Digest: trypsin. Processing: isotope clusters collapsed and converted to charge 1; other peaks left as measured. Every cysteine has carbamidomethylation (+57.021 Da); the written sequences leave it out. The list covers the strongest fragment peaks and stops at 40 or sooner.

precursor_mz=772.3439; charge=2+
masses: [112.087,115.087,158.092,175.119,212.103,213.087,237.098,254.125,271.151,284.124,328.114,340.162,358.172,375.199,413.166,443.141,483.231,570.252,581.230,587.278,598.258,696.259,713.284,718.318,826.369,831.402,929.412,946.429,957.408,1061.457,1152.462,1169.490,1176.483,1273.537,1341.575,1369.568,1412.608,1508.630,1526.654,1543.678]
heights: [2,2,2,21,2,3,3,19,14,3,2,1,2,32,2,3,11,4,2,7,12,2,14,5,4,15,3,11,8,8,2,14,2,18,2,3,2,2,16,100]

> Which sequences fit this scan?
NRPDDDIMPDAER (prob. 0.99)

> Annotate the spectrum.
precursor 1543.68, y(3) 375.20, y(1) 175.12, b(2)-NH3 254.13, y(11) 1273.54, y(7) 831.40, b(10) 1169.49, b(6) 713.28, b(2) 271.15, b(5) 598.26, b(4) 483.23, y(8) 946.43, y(9) 1061.46, b(8) 957.41, y(5) 587.28, y(6) 718.32, y(5)-NH3 570.25, b(7) 826.37, a(8) 929.41, int. PD 213.09, int. PDDD 443.14, b(12) 1369.57, int. PDA 284.12, y(1)-NH3 158.09, int. PDAE 413.17, y(12)-NH3 1412.61, b(10)-NH3 1152.46, b(6)-NH3 696.26, y(10) 1176.48, a(12) 1341.58, b(5)-NH3 581.23, y(3)-NH3 358.17, int. PDD 328.11, R-NH3 immonium 112.09

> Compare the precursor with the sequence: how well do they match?
The calculated m/z comes out at 772.3439, for an error of 0.0 ppm.